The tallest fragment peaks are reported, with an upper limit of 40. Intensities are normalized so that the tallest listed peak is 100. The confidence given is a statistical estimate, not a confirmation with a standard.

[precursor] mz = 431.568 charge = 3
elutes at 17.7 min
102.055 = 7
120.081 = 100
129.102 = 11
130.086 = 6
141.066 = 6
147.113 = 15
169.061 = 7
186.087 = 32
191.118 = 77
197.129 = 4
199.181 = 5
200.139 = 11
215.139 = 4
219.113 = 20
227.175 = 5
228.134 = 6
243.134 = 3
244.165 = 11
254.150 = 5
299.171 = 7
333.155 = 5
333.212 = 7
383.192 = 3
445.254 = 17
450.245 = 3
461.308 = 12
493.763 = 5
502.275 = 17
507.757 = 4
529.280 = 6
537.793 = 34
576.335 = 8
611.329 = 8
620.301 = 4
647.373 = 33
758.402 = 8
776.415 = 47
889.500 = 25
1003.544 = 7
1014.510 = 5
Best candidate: AFANLEADKSVK - 0.99
Calculated mass: 1291.6772 Da
Bond coverage: 10 of 11
Peak annotations:
imm(E) 102.055
imm(F) 120.081
y1-H2O 129.102
y1-NH3 130.086
y1 147.113
internal-AN 186.087
a2 191.118
internal-NL-CO 200.139
internal-LE-CO 215.139
b2 219.113
internal-NL 228.134
internal-LE 243.134
internal-ANL 299.171
internal-FAN 333.155
y3 333.212
y8++ 445.254
y4 461.308
y9-NH3++ 493.763
y9++ 502.275
y10-NH3++ 529.280
y10++ 537.793
y5 576.335
y11++ 611.329
y6 647.373
y7-H2O 758.402
y7 776.415
y8 889.500
y9 1003.544

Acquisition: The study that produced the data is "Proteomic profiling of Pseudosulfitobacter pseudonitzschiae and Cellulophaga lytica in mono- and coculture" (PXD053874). The study covers Cellulophaga lytica and Pseudosulfitobacter pseudonitzschiae. Experimental condition: material: cells from agar colonies; medium: RMAR agar (1.2% agar). The proteins were cleaved with trypsin. Spectra were acquired by HCD fragmentation; the instrument was Orbitrap Exploris 480.